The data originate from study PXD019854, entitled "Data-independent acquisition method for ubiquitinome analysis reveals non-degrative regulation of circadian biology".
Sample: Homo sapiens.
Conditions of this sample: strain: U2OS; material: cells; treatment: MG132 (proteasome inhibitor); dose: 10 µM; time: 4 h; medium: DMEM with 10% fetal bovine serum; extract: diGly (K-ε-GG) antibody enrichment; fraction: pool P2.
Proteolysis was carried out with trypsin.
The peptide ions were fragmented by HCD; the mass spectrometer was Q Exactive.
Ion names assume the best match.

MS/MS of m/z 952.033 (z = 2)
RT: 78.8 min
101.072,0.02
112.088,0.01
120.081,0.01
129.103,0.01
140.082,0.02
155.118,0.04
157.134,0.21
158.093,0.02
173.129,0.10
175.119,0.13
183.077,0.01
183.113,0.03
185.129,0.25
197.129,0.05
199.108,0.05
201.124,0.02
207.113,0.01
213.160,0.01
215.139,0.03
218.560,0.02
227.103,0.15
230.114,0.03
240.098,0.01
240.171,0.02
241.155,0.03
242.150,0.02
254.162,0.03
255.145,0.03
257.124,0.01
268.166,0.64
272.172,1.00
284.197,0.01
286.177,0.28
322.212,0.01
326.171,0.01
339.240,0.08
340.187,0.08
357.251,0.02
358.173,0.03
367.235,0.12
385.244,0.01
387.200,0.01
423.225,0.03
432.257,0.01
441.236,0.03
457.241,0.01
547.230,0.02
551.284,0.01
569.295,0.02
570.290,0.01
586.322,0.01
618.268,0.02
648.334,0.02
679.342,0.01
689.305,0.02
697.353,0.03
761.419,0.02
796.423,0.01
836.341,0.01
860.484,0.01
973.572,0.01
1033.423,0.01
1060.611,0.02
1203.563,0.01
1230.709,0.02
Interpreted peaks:
- 112.09: R-17 immonium
- 158.09: y(1)-17
- 175.12: y(1)
- 213.16: b(2)
- 284.20: b(3)
- 367.24: b(4)-64
- 432.26: y(4)
- 457.24: b(8)-17^2
- 648.33: y(6)
- 761.42: y(7)
- 860.48: y(8)
- 973.57: y(9)
- 1060.61: y(10)
- 1230.71: y(12)
Interpretation: VLAM(+15.99)K(+114.04)GLSLVLSEGSLR - 90%
Modifications: oxidation on M4 and a diglycine remnant of ubiquitin on K5
Formula: C82H147N23O26S
Calculated monoisotopic mass: 1902.0608 Da
Explained intensity: 11%
Backbone bonds with an ion: 10 of 16
Protein: Integrator complex subunit 1 (INTS1, Q8N201)
Protein positions: 988-1004
Species: Homo sapiens
Precursor neutral mass: 1902.051 Da
Order not shown by the fragments: V1-L2, M4-K5, G6-L7, S12-E13, G14-L16